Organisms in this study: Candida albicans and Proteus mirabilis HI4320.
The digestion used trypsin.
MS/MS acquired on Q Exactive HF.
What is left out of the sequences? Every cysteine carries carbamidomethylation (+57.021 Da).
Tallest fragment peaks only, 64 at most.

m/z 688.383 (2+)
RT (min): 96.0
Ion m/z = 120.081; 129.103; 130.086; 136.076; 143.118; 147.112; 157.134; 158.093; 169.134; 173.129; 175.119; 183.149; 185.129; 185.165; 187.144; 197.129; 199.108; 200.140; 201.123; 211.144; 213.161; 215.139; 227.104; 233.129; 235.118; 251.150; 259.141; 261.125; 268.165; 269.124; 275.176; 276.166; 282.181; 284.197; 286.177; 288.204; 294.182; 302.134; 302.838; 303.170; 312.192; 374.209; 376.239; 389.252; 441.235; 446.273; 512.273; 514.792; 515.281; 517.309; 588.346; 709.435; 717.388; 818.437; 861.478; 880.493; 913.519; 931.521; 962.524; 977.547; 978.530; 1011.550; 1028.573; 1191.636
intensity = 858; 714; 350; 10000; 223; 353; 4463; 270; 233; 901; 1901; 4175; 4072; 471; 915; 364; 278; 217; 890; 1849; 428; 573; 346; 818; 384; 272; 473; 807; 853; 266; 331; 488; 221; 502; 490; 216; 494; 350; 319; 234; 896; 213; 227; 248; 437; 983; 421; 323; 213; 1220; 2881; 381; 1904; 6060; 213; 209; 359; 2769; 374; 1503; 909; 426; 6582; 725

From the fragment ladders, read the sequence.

The precursor at m/z 688.383 with charge 2+ has a neutral mass of 1374.751 Da.

y series, read from the C-terminus, starting from water plus a proton (19.018):
y1 175.119: +156.101 = R
y2 276.166: +101.047 = T
y3 389.252: +113.086 = L/I
y4 446.273: +57.021 = G
y5 517.309: +71.036 = A
y6 588.346: +71.037 = A
y7 717.388: +129.042 = E
y8 818.437: +101.049 = T
y9 931.521: +113.084 = L/I
y10 1028.573: +97.052 = P
y11 1191.636: +163.063 = Y
What remains between the final y ion and the whole peptide (MH+)? 184.12 = perhaps A + L/I (order unknown)

From these steps alone: [184.12 Da]YPLTEAAGLTR. Leu and Ile weigh the same, so both are written L.

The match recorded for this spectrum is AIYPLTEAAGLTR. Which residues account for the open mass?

184.12: AI, 184.121 by calculation
Its calculated mass is 1374.751 Da, and the precursor gives 1374.751.

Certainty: 99%
Fragment annotation: 136.08 -> Y immonium | 157.13 -> a2+ | 158.09 -> y1-NH3+ | 175.12 -> y1+ | 183.15 -> internal PL-CO | 185.13 -> b2+ | 187.14 -> internal LT-CO | 197.13 -> internal LT-H2O | 211.14 -> internal PL | 215.14 -> internal LT | 233.13 -> internal YP-CO | 259.14 -> y2-NH3+ | 261.13 -> internal YP | 276.17 -> y2+ | 294.18 -> internal PLT-H2O | 302.13 -> internal TEA | 312.19 -> internal PLT | 374.21 -> internal IYP | 389.25 -> y3+ | 441.24 -> internal PLTE | 446.27 -> y4+ | 512.27 -> internal PLTEA | 514.79 -> y10++ | 517.31 -> y5+ | 588.35 -> y6+ | 717.39 -> y7+ | 818.44 -> y8+ | 913.52 -> y9-H2O+ | 931.52 -> y9+ | 1011.55 -> y10-NH3+ | 1028.57 -> y10+ | 1191.64 -> y11+